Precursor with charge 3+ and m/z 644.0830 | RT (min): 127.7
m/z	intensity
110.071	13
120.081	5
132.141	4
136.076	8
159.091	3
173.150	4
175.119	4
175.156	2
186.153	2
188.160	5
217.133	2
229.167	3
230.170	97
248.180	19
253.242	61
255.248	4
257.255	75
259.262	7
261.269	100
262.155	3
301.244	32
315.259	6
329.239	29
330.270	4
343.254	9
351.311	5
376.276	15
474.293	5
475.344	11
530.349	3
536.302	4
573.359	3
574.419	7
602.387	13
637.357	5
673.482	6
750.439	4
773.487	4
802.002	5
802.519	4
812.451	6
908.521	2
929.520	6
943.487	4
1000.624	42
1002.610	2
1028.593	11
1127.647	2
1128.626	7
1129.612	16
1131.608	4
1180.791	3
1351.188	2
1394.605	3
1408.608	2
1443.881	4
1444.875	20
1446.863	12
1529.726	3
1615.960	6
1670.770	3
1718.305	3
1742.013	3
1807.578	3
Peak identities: 376.276 y1 +K(+229.16), 475.344 y2 +V, 673.482 y4 +VV, 802.519 y5 +E, 1000.624 y7 +PT, 329.239 b1 +(+229.16)-V, 573.359 b3 +PF, 301.244 a1, 120.081 imm F, 230.170 intact tag
Best hit: (+229.16)-VPFK(+229.16)PTEVVVK(+229.16)
How sure: 99%
Not ruled out: none found
PTMs: a TMT 6/10/11-plex tag on the N-terminus, a TMT 6/10/11-plex tag on K4 and a TMT 6/10/11-plex tag on K11 | Elemental formula: C84[13C]12H159N16[15N]3O21 | Calculated mass: 1929.2272 Da | Precursor error: +0.0 ppm | Share of listed intensity explained: 32% | Protein: Cep192-like domain-containing protein (MGAL_10B070277, A0A8B6GGQ2) | Protein's organism: Mytilus galloprovincialis | Precursor neutral mass: 1929.227 Da

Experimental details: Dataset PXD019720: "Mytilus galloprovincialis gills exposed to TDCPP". Sample origin: Mytilus galloprovincialis. Experimental condition: run type: fraction series; material: gills; mixed conditions: control, solvent control (acetone) and TDCPP 10 µg/L at 7 and 28 days; extract: high pH reversed-phase peptide fraction; fraction: fraction 8. Proteins were subjected to digestion with trypsin. Acquisition instrument: LTQ Orbitrap Elite.